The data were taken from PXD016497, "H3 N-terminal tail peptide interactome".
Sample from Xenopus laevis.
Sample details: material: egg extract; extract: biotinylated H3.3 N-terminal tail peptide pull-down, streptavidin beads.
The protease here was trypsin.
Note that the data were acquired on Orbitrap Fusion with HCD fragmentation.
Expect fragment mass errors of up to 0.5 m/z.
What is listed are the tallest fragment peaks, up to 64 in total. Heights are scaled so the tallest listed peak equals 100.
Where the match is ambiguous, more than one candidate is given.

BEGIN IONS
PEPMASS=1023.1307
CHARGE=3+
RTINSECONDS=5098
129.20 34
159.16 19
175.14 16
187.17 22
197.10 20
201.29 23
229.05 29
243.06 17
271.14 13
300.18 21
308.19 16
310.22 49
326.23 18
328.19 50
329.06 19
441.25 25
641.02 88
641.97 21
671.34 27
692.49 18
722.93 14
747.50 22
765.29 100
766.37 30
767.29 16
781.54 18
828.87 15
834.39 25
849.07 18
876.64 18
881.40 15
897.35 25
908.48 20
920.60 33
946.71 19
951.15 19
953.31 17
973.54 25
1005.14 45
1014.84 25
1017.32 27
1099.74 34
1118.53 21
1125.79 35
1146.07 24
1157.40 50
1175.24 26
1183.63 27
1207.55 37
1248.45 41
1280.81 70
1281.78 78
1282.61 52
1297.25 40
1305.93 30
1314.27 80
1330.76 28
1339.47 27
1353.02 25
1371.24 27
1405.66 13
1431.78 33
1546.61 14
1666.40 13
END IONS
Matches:
1. (+42.01)-VSVINTVDTSHEDMIHDAQM(+15.99)DYYGIR, 80%
2. (+42.01)-VSVINTVDTSHEDM(+15.99)IHDAQMDYYGIR, 10%
The doubt is over which residue is modified.
Neutral mass: 3066.370 Da
Peak labels (best match): 175.14 -> y1, 671.34 -> y5, 1005.14 -> y16++, 1099.74 -> y18++, 1157.40 -> y19++, 1314.27 -> y22++, 876.64 -> y22+++, 229.05 -> b2, 328.19 -> b3, 441.25 -> b4, 1280.81 -> b22++, 271.14 -> y2-NH3, 310.22 -> b3-H2O, 1353.02 -> b23-H2O++, 300.18 -> a3, 1017.32 -> precursor-H2O+++